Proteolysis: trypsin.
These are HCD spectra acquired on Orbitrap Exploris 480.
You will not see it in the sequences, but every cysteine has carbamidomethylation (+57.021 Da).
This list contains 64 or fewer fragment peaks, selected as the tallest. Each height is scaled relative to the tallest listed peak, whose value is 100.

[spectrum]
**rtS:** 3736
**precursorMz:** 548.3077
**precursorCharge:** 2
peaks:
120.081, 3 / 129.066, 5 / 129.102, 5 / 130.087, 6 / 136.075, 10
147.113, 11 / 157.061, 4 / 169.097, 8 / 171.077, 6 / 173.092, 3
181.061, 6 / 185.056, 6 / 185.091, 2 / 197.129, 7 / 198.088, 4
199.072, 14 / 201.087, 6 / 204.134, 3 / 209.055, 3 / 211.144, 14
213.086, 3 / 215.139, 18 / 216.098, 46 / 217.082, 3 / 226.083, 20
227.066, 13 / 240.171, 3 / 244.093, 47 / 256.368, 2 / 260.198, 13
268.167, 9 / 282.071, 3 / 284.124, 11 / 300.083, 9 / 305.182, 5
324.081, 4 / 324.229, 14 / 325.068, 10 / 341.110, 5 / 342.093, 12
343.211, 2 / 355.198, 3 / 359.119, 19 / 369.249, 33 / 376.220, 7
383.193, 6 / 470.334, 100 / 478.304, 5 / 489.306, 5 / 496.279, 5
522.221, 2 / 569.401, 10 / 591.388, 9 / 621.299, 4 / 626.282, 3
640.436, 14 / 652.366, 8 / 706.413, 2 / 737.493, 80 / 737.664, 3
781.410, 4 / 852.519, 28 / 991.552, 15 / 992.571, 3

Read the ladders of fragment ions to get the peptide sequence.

Precursor at m/z 548.3077 and 2+, hence neutral mass 1094.601 Da.

From a start of water plus a proton (19.018), the y ions read from the C-terminal end:
y1 147.113: +128.095 = K
y2 260.198: +113.085 = L/I
y4 470.334: +210.136 = maybe L/I + P; order not shown
y5 569.401: +99.067 = V
y6 640.436: +71.035 = A
y7 737.493: +97.057 = P
y8 852.519: +115.026 = D
Difference between MH+ and the last y ion: 243.09 = maybe D + Q, or E + N, or G + W; order not shown

b ions, from the N-terminus, starting at a proton (1.007):
b2 244.093: +243.086 = maybe D + Q, or E + N, or G + W; order not shown
b3 359.119: +115.026 = D
b? 626.282: +267.163 = a gap (residues unknown)

Combined: <gap 243.086>DPAV<gap 210.136>LK. These steps give only the mass of each gap. Leu and Ile weigh the same, so both are written L.

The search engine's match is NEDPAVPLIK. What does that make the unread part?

NE weighs 243.086, for the gap of 243.086.
PL weighs 210.137, for the gap of 210.136.
The peptide's calculated mass is 1094.597 Da.

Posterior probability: 99%
Annotation:
y4 470.334
y7 737.493
b2 244.093
a2 216.098
y7^2 369.249
y8 852.519
b2-H2O 226.083
b3 359.119
internal-PL 211.144
internal-PLI 324.229
y6 640.436
b2-NH3 227.066
y2 260.198
b3-NH3 342.093
y1 147.113
internal-DPA 284.124
y5 569.401
internal-PAV 268.167
internal-PAVPLI 591.388
internal-PA 169.097
internal-VP 197.129
internal-DPAV 383.193
y1-NH3 130.087
y1-H2O 129.102
internal-PAVPL 478.304
b3-H2O 341.110
internal-DP 213.086
b6 626.282
internal-DP-CO 185.091